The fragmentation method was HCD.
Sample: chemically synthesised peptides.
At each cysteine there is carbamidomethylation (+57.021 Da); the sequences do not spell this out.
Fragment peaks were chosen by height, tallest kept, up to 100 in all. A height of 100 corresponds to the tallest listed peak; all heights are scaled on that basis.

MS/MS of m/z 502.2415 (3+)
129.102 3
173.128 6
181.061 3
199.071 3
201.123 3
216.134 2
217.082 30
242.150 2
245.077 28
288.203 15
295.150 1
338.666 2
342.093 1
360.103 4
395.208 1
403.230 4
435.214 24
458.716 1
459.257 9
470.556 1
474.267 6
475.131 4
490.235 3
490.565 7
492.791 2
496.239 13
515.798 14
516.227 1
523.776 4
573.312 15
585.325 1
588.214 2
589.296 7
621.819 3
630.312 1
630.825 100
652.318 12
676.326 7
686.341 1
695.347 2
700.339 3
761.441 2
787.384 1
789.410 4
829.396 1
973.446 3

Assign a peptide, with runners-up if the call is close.
1) DEDDIKLSDADLR 0.99

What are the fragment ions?
ion	m/z
y11^2+	630.825
a2	217.082
b2	245.077
y10^2+	573.312
y2	288.203
y9^2+	515.798
precursor-H2O^3+	496.239
y8^2+	459.257
y6	676.326
y5	589.296
y4	474.267
internal LS-CO	173.128
y3	403.230
b3	360.103
b4	475.131
y7	789.410
y11-H2O^2+	621.819
internal LS	201.123
b5	588.214
y12^2+	695.347
y6^2+	338.666
y12-H2O^2+	686.341
y5^2+	295.150
y7^2+	395.208
b7	829.396
b3-H2O	342.093
b8^2+	458.716
b9^2+	516.227

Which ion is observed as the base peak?
The peak at m/z 630.825 is y11^2+: the last 11 residues (DDIKLSDADLR), charge 2+.